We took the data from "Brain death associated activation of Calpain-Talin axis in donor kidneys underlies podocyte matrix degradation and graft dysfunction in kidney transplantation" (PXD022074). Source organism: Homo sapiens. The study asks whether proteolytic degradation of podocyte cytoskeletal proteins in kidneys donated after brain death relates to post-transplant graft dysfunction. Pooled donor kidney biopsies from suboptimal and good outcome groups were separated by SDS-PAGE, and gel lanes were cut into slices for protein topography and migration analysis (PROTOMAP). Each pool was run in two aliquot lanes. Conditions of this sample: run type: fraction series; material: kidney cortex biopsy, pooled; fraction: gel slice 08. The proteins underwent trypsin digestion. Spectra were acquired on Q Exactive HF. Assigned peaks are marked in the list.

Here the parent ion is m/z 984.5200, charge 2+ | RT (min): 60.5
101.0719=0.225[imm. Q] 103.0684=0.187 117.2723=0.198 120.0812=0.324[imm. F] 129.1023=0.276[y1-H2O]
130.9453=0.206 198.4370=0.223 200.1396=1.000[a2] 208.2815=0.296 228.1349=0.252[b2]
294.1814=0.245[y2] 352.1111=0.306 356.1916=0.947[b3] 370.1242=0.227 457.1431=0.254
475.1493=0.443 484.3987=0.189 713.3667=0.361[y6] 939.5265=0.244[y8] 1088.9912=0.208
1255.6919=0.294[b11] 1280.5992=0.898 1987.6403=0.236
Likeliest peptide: NIQLEDGKMILASNFFK
Certainty: 90%
Modified residues: none | Molecular formula: C89H142N22O26S | Mass error: +3.5 ppm | Bond coverage: 5 of 16 | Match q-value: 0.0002 | Source protein: Cytosolic 10-formyltetrahydrofolate dehydrogenase (ALDH1L1, O75891) | Precursor neutral mass: 1967.025 Da | Order not fixed by the main ion series: N1-I2, L4-M9, A12-F15, F16-K17